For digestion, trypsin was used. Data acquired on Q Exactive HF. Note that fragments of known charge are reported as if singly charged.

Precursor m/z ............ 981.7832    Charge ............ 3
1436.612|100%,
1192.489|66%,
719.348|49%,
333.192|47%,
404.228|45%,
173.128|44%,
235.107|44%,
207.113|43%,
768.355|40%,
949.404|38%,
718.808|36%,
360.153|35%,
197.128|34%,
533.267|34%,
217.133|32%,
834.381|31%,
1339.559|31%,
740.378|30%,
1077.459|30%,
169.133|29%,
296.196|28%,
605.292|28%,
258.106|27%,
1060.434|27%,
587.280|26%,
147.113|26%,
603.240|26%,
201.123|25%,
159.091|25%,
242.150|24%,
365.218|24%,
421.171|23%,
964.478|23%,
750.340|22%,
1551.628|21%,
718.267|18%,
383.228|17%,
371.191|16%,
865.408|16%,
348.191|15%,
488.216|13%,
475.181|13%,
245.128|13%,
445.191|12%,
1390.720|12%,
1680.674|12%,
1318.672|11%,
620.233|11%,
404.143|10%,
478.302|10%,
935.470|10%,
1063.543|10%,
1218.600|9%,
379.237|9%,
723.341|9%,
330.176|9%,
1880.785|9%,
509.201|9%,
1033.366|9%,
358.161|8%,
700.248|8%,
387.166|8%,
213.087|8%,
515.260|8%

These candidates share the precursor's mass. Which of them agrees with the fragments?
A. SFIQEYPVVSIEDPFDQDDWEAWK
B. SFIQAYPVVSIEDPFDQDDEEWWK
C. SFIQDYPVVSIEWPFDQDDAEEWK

A = SFIQEYPVVSIEDPFDQDDWEAWK. The number of matched b and y ions is 22 for A, 4 for B and 4 for C.

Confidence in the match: almost certain
Annotation:
1436.612,y_11
1192.489,y_9
719.348,y_5
333.192,y_2
404.228,y_3
173.128,int SI-CO
235.107,b_2
207.113,a_2
768.355,b_6
949.404,y_7
718.808,y_11(2+)
360.153,int DPF
197.128,int PV
533.267,y_4
217.133,int PF-CO
834.381,y_6
1339.559,y_10
1077.459,y_8
169.133,int PV-CO
296.196,int PVV
605.292,b_5
258.106,int QE
1060.434,y_8-NH3
587.280,b_5-H2O
147.113,y_1
603.240,int PFDQD
201.123,int SI
159.091,immonium W
242.150,int IQ
421.171,int QEY
964.478,b_8
750.340,b_6-H2O
1551.628,y_12
718.267,int PFDQDD
383.228,int PVVS
371.191,int IQE
865.408,b_7
348.191,b_3
488.216,int PFDQ
475.181,int DPFD
245.128,int PF
445.191,int SIED
1680.674,y_13
1063.543,b_9
1880.785,y_15
358.161,int IED
387.166,int WEA
213.087,int DP
515.260,y_4-H2O